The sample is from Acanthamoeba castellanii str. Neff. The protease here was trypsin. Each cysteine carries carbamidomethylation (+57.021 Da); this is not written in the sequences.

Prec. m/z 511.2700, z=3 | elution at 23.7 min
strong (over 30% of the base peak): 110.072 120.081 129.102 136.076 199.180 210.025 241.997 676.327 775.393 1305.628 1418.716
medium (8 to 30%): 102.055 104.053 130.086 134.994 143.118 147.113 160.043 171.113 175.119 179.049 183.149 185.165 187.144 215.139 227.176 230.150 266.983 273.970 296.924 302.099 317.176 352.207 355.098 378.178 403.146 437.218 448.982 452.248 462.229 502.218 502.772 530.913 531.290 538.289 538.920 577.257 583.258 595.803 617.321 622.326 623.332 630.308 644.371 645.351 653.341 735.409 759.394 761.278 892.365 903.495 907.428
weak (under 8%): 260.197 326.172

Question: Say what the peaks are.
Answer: {"175.12": "y1 +R", "462.23": "y4 +SAE", "577.26": "y5 +D", "676.33": "y6 +V", "775.39": "y7 +V", "903.50": "y8 +K", "452.25": "y8^2", "502.77": "y9^2 +T", "538.29": "y10^2 +A", "595.80": "y11^2 +D", "1305.63": "y12 +D", "1418.72": "y13 +L", "227.18": "b2 +LL", "199.18": "a2", "302.10": "internal-DDA", "403.15": "internal-DDAT", "102.06": "imm E"}

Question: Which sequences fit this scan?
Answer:
1. LLDDATKVVDSAER (firm, 99%)

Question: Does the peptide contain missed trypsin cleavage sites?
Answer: Missed cleavage count: 1; located after K7.

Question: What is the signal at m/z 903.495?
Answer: Ion y8 is the peak at m/z 903.495: the last 8 residues (KVVDSAER), charge 1+.

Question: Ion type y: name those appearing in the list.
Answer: y1, y4, y5, y6, y7, y8, y9, y10, y11, y12 and y13.

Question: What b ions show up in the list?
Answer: b2.